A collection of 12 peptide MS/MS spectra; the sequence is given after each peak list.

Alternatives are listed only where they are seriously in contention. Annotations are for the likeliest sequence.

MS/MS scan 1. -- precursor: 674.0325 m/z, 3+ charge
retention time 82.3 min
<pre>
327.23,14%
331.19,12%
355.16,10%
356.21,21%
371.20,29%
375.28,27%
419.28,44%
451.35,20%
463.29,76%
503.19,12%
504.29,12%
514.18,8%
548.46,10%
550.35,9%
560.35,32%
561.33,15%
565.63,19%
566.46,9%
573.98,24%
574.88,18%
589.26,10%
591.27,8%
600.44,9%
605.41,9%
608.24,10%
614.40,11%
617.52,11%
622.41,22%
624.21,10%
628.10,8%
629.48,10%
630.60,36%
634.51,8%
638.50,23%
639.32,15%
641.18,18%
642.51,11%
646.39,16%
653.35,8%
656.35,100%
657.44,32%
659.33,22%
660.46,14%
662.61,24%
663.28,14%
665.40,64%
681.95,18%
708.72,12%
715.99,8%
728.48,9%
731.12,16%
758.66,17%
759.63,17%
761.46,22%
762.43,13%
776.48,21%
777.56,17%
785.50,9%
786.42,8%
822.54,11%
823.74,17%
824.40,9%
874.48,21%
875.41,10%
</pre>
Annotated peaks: {"y3": 375.28, "y4": 504.29, "y6": 761.46, "y7": 874.48, "b2": 550.35, "b3": 663.28, "b4": 776.48, "b7++": 573.98, "b8++": 630.60, "b11++": 823.74, "y6 isotope": 762.43, "y7 isotope": 875.41}
Interpretation: [TMTpro]-MNLLNQQIQEELSR (prob. 90%)
Elemental formula: C79[13C]7H147N23[15N]2O28S | Theoretical neutral mass: 2019.0744 Da | Precursor error: +0.6 ppm | Cleavages seen: 7 of 13

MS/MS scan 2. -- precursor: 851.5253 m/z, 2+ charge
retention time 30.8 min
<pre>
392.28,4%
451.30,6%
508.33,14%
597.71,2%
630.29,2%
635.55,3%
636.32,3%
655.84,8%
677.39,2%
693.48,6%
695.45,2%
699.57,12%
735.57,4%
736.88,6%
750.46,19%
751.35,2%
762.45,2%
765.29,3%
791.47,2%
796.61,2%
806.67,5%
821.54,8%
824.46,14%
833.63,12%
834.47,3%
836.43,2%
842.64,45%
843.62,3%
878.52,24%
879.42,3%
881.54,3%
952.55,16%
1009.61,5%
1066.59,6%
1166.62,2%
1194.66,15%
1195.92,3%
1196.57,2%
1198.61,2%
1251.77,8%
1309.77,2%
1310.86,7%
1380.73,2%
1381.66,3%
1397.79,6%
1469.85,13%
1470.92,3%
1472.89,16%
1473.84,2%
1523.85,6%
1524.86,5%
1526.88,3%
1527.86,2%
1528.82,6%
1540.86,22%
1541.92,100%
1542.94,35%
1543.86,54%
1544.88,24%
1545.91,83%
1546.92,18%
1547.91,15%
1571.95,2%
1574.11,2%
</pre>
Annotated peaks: {"y1": 451.30, "y2": 508.33, "y3": 636.32, "y4": 693.48, "y5": 750.46, "y6": 821.54, "y7": 878.52, "y8": 1310.86, "y8++": 655.84, "b1": 392.28, "b2": 824.46, "b3": 881.54, "b4": 952.55, "b5": 1009.61, "b6": 1066.59, "b7": 1194.66, "b8": 1251.77, "b2-H2O": 806.67, "a2": 796.61, "p-H2O++": 842.64, "y5 isotope": 751.35, "y7 isotope": 879.42}
Interpretation: [TMTpro]-SK[TMTpro]GAGGQGK[TMTpro] (prob. 99%)
Elemental formula: C55[13C]21H131N15[15N]6O21 | Theoretical neutral mass: 1701.0355 Da | Precursor error: +0.3 ppm | Cleavages seen: 8 of 8

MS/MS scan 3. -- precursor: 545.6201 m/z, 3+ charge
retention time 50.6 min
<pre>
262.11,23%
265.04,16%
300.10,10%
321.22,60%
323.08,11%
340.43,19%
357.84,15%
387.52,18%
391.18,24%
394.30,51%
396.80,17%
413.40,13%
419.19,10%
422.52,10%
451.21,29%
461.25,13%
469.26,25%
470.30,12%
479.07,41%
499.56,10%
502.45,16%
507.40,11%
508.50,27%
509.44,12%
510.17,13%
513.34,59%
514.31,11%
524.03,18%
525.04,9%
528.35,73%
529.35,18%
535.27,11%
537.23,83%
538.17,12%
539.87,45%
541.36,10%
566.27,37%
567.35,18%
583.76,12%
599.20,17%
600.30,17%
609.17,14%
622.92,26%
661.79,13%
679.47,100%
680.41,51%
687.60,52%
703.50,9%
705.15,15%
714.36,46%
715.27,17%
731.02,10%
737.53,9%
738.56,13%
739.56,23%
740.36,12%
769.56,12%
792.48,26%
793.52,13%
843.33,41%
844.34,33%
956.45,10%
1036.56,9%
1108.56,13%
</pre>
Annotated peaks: {"y2": 262.11, "y3": 391.18, "y4": 528.35, "y5": 599.20, "y5++": 300.10, "y6": 714.36, "y6++": 357.84, "y7": 843.33, "y7++": 422.52, "y8": 956.45, "y8++": 479.07, "y9++": 535.27, "b2": 419.19, "b3": 566.27, "b4": 679.47, "b5": 792.48, "b6++": 461.25, "b7": 1036.56, "b9++": 622.92, "b10++": 687.60, "b11++": 731.02, "p-H2O+++": 539.87, "y4 isotope": 529.35, "b3 isotope": 567.35, "b4 isotope": 680.41, "y6 isotope": 715.27, "b5 isotope": 793.52}
Interpretation: [TMTpro]-GGFLIEDAHESR (prob. 99%)
Elemental formula: C65[13C]7H112N18[15N]2O23 | Theoretical neutral mass: 1633.8385 Da | Precursor error: -0.0 ppm | Cleavages seen: 10 of 11

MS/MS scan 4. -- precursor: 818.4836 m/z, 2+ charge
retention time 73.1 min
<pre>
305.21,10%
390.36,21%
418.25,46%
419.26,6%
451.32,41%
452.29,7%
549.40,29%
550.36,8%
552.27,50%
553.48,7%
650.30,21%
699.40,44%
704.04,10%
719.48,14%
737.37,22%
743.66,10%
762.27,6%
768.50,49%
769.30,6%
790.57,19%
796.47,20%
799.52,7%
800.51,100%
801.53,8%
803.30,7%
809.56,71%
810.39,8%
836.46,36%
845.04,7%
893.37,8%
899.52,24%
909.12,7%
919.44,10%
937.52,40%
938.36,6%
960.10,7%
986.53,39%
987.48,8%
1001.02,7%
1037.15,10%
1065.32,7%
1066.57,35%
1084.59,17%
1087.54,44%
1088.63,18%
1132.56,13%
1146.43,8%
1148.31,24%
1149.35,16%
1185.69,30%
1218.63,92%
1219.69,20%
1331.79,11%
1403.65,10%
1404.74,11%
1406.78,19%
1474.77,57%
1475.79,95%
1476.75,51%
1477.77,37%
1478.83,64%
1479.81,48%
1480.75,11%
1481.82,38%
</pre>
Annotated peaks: {"y1": 451.32, "y2": 552.27, "y3": 699.40, "y4": 800.51, "y5": 899.52, "y6": 986.53, "y7": 1087.54, "y8": 1218.63, "b1": 418.25, "b2": 549.40, "b3": 650.30, "b4": 737.37, "b5": 836.46, "b6": 937.52, "b7": 1084.59, "b8": 1185.69, "b6-H2O": 919.44, "b7-H2O": 1066.57, "a1": 390.36, "p-H2O++": 809.56, "b1 isotope": 419.26, "y1 isotope": 452.29, "b2 isotope": 550.36, "y4 isotope": 801.53, "b6 isotope": 938.36, "y6 isotope": 987.48, "y7 isotope": 1088.63, "y8 isotope": 1219.69}
Interpretation: [TMTpro]-IMTSVTFTK[TMTpro] (prob. 99%)
Elemental formula: C62[13C]14H128N12[15N]4O20S | Theoretical neutral mass: 1634.9563 Da | Precursor error: -2.2 ppm | Cleavages seen: 8 of 8

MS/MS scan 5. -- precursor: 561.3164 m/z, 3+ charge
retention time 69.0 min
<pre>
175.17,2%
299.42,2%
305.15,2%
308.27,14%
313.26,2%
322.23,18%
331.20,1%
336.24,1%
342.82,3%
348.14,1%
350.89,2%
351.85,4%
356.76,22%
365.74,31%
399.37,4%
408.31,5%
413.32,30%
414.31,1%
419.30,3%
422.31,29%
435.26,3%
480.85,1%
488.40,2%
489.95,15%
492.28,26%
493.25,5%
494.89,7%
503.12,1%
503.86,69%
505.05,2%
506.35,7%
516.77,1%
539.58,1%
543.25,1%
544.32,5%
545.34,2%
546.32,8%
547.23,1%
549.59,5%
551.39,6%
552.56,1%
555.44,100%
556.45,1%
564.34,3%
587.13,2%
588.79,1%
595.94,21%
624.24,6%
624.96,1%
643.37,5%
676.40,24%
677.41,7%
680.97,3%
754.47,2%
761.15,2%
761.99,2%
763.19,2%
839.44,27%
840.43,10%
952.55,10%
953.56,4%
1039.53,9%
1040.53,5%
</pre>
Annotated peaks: {"y3": 435.26, "y4": 492.28, "y6": 676.40, "y7": 839.44, "y8": 952.55, "y9": 1039.53, "b1": 419.30, "b2": 506.35, "b3": 643.37, "b4++": 365.74, "b5++": 422.31, "b6++": 503.86, "b8++": 595.94, "b9++": 624.24, "b10++": 680.97, "b11++": 754.47, "y2-NH3": 305.15, "y5-NH3": 546.32, "b4-H2O++": 356.76, "b5-H2O++": 413.32, "b6-H2O++": 494.89, "b7-H2O++": 551.39, "y2 or b3++": 322.23, "p-H2O+++": 555.44, "y4 isotope": 493.25, "y5-NH3 isotope": 547.23, "y6 isotope": 677.41, "y7 isotope": 840.43, "y8 isotope": 953.56, "y9 isotope": 1040.53}
Interpretation: [TMTpro]-NSHSLYLAGIFR (prob. 99%)
Elemental formula: C71[13C]7H121N19[15N]2O20 | Theoretical neutral mass: 1680.9272 Da | Precursor error: +0.1 ppm | Cleavages seen: 10 of 11

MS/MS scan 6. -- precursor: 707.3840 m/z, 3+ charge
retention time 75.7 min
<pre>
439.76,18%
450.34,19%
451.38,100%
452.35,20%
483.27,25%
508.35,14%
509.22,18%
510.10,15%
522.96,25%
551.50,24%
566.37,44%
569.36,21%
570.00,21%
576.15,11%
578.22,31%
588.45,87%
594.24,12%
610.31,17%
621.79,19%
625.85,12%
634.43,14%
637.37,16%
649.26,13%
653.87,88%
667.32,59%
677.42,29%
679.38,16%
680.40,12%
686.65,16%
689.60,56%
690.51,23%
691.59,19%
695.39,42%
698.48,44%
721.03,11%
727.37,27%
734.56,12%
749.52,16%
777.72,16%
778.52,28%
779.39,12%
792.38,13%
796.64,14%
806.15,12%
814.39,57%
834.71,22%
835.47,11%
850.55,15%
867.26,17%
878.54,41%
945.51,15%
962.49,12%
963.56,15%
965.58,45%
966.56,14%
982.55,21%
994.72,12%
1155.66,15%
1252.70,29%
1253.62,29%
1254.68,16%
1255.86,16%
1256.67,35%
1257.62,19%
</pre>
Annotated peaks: {"y1": 451.38, "y2": 566.37, "y3": 667.32, "y4": 814.39, "y5": 945.51, "y7": 1155.66, "y7++": 578.22, "y8++": 621.79, "b6": 878.54, "b7": 965.58, "b7++": 483.27, "b9++": 588.45, "b10++": 653.87, "b11++": 727.37, "b8-H2O++": 522.96, "a6": 850.55, "y1 isotope": 452.35, "b7 isotope": 966.56}
Interpretation: [TMTpro]-GSAMQVSPLMFTDK[TMTpro] (prob. 99%)
Elemental formula: C81[13C]14H156N18[15N]4O27S2 | Theoretical neutral mass: 2119.1303 Da | Precursor error: -0.1 ppm | Cleavages seen: 7 of 13

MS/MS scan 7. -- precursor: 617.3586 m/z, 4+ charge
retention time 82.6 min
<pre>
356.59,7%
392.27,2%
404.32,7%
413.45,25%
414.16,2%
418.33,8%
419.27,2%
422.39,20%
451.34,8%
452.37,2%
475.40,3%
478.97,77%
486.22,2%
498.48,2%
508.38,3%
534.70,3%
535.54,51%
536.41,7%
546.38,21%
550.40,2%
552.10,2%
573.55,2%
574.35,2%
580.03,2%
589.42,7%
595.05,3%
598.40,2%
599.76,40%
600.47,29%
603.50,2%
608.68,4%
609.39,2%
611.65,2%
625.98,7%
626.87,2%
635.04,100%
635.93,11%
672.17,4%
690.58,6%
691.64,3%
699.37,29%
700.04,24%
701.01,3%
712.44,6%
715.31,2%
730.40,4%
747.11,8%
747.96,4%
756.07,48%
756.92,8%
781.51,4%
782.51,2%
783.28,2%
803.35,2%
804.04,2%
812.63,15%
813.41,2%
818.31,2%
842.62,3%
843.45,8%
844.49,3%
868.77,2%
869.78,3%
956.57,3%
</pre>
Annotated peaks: {"y1": 451.34, "y9++": 635.04, "y10++": 699.37, "y11++": 756.07, "y12++": 812.63, "b1": 418.33, "b5": 730.40, "b6": 843.45, "b6++": 422.39, "b7": 956.57, "b7++": 478.97, "b8++": 535.54, "b9++": 599.76, "y11-H2O++": 747.11, "b1 isotope": 419.27, "y1 isotope": 452.37, "b6 isotope": 844.49}
Interpretation: [TMTpro]-LPGASLLLEPSSLTANM[Oxidation]K[TMTpro] (prob. 99%)
Elemental formula: C97[13C]14H190N22[15N]4O33S | Theoretical neutral mass: 2465.4060 Da | Precursor error: -0.3 ppm | Cleavages seen: 7 of 17

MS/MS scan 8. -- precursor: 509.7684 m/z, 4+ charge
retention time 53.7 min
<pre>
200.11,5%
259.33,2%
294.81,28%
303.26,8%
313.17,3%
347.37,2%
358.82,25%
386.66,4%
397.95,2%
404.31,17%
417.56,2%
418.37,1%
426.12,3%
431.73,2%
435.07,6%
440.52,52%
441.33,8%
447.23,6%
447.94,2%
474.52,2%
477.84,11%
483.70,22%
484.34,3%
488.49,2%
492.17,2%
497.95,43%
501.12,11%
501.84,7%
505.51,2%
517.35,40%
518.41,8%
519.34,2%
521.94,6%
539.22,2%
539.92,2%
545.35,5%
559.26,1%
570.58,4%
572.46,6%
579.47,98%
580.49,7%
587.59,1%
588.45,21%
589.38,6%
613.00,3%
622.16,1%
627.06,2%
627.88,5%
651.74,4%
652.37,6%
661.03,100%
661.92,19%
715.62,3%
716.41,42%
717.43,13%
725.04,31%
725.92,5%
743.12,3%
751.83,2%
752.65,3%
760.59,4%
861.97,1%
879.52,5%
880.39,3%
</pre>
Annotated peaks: {"y7++": 447.23, "y8++": 497.95, "y9++": 579.47, "y10++": 661.03, "y11++": 725.04, "y11+++": 483.70, "y12++": 760.59, "b1": 404.31, "b2": 517.35, "b3": 588.45, "b3++": 294.81, "b4": 716.41, "b4++": 358.82, "b5": 879.52, "b7++": 572.46, "b2 isotope": 518.41, "b3 isotope": 589.38, "b4 isotope": 717.43, "b5 isotope": 880.39}
Interpretation: [TMTpro]-VLAQYYTVTDEHHR (prob. 99%)
Elemental formula: C85[13C]7H139N23[15N]2O27 | Theoretical neutral mass: 2035.0448 Da | Precursor error: -0.1 ppm | Cleavages seen: 7 of 13

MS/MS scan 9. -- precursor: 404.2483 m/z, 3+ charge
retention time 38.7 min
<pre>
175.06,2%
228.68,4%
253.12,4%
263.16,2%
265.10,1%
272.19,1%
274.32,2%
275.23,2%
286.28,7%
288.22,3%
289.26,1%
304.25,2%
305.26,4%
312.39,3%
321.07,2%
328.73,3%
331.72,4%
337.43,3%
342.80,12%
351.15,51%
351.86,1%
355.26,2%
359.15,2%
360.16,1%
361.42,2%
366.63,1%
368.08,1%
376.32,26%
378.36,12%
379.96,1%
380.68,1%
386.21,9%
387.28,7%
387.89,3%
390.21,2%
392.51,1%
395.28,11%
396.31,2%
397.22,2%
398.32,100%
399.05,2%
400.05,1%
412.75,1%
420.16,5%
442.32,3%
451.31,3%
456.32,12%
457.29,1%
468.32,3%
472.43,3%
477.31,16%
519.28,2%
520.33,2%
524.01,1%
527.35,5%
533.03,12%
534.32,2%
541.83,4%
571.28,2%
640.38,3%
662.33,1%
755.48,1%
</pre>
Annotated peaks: {"y1": 175.06, "y2": 288.22, "y4": 456.32, "y4++": 228.68, "y5": 527.35, "y6": 640.38, "b1": 442.32, "b2++": 286.28, "b3++": 342.80, "b4++": 378.36, "y7-H2O++": 376.32, "p-H2O+++": 398.32, "y4 isotope": 457.29}
Interpretation: [TMTpro]-HELAPALR (prob. 90%)
Elemental formula: C48[13C]7H92N14[15N]2O14 | Theoretical neutral mass: 1209.7154 Da | Precursor error: +6.3 ppm | Cleavages seen: 6 of 7

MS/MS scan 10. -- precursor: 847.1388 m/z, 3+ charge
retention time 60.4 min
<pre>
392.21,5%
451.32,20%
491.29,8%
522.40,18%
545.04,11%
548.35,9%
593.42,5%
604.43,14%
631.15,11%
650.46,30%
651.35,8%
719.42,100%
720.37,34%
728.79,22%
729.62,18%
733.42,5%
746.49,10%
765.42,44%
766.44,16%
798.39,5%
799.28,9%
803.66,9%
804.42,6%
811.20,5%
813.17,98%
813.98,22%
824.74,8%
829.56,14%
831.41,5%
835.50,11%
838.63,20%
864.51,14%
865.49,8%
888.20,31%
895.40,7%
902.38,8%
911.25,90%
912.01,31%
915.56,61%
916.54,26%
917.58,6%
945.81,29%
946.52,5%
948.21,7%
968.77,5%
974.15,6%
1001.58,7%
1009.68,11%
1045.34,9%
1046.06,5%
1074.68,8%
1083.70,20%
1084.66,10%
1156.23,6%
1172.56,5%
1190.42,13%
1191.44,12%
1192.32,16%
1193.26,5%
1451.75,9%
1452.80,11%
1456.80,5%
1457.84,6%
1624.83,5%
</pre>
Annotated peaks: {"y1": 451.32, "y2": 522.40, "y3": 593.42, "y4": 650.46, "y5": 765.42, "y6": 864.51, "y7": 1001.58, "y8++": 545.04, "y10++": 631.15, "y12": 1456.80, "y12++": 728.79, "y14": 1624.83, "y14++": 813.17, "y16++": 911.25, "y17++": 968.77, "y19++": 1074.68, "b1": 392.21, "b2": 491.29, "b3": 604.43, "b4": 719.42, "b6": 915.56, "b8": 1083.70, "b12": 1451.75, "b14++": 838.63, "b15++": 888.20, "b16++": 945.81, "b17++": 974.15, "b18++": 1009.68, "b19++": 1045.34, "b5-H2O": 798.39, "b14-H2O++": 829.56, "y4 isotope": 651.35, "b4 isotope": 720.37, "y5 isotope": 766.44, "y6 isotope": 865.49, "b6 isotope": 916.54, "b8 isotope": 1084.66}
Interpretation: [TMTpro]-SVIDPVPAPVGDSHVDGAAK[TMTpro] (prob. 99%)
Elemental formula: C100[13C]14H185N25[15N]4O35 | Theoretical neutral mass: 2538.3939 Da | Precursor error: +0.3 ppm | Cleavages seen: 15 of 19

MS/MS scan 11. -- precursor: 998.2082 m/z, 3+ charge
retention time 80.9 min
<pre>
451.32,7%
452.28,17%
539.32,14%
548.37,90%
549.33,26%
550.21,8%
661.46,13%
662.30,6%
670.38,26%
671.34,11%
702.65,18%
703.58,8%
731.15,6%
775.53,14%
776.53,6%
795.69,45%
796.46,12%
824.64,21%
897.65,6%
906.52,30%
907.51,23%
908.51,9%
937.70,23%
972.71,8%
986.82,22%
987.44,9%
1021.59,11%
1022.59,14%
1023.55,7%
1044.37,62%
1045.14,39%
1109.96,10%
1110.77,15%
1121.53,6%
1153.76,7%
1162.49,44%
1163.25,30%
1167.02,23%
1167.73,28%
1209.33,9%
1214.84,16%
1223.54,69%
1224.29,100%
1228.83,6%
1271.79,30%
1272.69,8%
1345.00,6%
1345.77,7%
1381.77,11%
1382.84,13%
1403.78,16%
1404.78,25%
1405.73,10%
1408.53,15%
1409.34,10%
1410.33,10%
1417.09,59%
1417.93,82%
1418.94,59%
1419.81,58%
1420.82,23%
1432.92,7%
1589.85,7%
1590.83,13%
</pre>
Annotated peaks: {"y1": 451.32, "y2": 548.37, "y3": 661.46, "y4": 775.53, "y5": 906.52, "y6": 1021.59, "y16++": 1162.49, "b1": 452.28, "b2": 539.32, "b3": 670.38, "b8++": 731.15, "b13++": 986.82, "b14++": 1044.37, "b15++": 1109.96, "b16++": 1167.02, "b17++": 1223.54, "a8": 1432.92, "y10++ or b7++": 702.65, "b9++ or y12++": 795.69, "y10 or b7": 1403.78, "y2 isotope": 549.33, "y3 isotope": 662.30, "b3 isotope": 671.34, "y4 isotope": 776.53}
Interpretation: [TMTpro]-FSMPGFK[TMTpro]GEGPEVDMNLPK[TMTpro] (prob. 99%)
Elemental formula: C117[13C]21H217N25[15N]6O37S2 | Theoretical neutral mass: 2991.6020 Da | Precursor error: +0.3 ppm | Cleavages seen: 10 of 18

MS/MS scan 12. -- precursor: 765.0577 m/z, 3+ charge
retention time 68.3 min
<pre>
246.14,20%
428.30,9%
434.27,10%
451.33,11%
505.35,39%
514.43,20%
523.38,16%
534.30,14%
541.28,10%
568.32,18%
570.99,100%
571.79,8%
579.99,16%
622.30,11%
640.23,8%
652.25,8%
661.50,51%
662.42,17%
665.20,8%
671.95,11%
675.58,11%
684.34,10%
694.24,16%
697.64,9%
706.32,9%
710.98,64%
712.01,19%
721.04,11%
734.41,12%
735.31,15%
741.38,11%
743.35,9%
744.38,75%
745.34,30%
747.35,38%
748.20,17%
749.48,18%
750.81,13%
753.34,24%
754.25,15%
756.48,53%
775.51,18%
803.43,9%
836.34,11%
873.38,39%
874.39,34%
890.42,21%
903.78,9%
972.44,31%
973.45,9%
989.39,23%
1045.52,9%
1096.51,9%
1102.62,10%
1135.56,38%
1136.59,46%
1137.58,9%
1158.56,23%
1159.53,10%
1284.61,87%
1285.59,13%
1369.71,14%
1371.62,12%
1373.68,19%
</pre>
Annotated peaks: {"y6": 744.38, "y7": 873.38, "y8": 972.44, "y9": 1135.56, "y9++": 568.32, "y11++": 675.58, "b8": 1045.52, "b9": 1158.56, "b9++": 579.99, "b10++": 661.50, "b11++": 710.98, "b12++": 775.51, "b9-H2O++": 570.99, "b10-H2O++": 652.25, "b3 or y4": 534.30, "y6 isotope": 745.34, "y8 isotope": 973.45, "b9 isotope": 1159.53}
Interpretation: [TMTpro]-DGGPPDTTIYVEPITEER (prob. 90%)
Elemental formula: C94[13C]7H158N22[15N]2O36 | Theoretical neutral mass: 2292.1446 Da | Precursor error: +2.9 ppm | Cleavages seen: 6 of 17

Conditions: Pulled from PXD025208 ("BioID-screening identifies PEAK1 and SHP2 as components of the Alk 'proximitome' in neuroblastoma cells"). Sample from Homo sapiens. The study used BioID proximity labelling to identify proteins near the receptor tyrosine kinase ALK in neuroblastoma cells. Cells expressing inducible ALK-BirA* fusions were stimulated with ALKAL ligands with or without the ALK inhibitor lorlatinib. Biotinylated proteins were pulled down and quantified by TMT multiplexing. Sample details: strain: neuroblastoma cell line expressing inducible ALK-BirA*; material: cells; extract: streptavidin pull-down of biotinylated proteins. Digestion was done with trypsin. Mass spectrometer Orbitrap Fusion Lumos, fragmentation CID. MS2 resolution: low (0.5 m/z tolerance).